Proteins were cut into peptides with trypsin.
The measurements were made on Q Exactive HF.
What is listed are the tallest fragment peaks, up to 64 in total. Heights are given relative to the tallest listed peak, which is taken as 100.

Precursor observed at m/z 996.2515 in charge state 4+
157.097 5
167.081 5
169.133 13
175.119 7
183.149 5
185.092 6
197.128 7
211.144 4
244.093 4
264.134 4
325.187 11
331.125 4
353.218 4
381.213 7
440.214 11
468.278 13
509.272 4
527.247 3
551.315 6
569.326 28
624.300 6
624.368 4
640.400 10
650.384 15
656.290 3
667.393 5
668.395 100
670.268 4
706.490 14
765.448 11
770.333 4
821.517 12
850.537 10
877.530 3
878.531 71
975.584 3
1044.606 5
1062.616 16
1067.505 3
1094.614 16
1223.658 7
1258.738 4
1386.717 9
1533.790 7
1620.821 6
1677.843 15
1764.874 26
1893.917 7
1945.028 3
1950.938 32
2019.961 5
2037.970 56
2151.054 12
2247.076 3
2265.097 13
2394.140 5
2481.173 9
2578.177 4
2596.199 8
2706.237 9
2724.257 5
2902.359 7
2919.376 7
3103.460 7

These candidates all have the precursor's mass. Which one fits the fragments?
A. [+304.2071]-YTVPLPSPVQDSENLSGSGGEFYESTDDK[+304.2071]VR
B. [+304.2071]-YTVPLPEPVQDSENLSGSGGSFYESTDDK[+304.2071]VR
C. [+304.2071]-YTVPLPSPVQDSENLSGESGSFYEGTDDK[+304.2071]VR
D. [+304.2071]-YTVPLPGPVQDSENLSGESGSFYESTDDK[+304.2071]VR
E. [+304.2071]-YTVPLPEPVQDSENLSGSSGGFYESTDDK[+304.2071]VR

C

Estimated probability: 0.99
Fragment annotation:
ion	m/z
y1	175.119
y3	706.490
y4	821.517
y7	1094.614
y8	1223.658
y9	1386.717
y10	1533.790
y11	1620.821
y12	1677.843
y13	1764.874
y14	1893.917
y15	1950.938
y16	2037.970
y17	2151.054
y18	2265.097
y19	2394.140
y20	2481.173
y21	2596.199
y22	2724.257
b1	468.278
b2	569.326
b3	668.395
b4	765.448
b5	878.531
b6	975.584
b7	1062.616
b9	1258.738
b15	1945.028
y16-H2O	2019.961
y18-H2O	2247.076
y21-H2O	2578.177
y22-H2O	2706.237
y24-H2O	2902.359
b2-H2O	551.315
b3-H2O	650.384
b7-H2O	1044.606
a3	640.400
a5	850.537
internal-PS-CO	157.097
internal-PS-H2O	167.081
internal-VP-CO	169.133
internal-PL-CO	183.149
internal-PS	185.092
internal-VP	197.128
internal-PL	211.144
internal-QD	244.093
internal-PVQ	325.187
internal-QDS	331.125
internal-PSPV	381.213
internal-PVQD	440.214
internal-PSPVQ	509.272
internal-PVQDS	527.247
internal-PSPVQD	624.300
internal-PVQDSE	656.290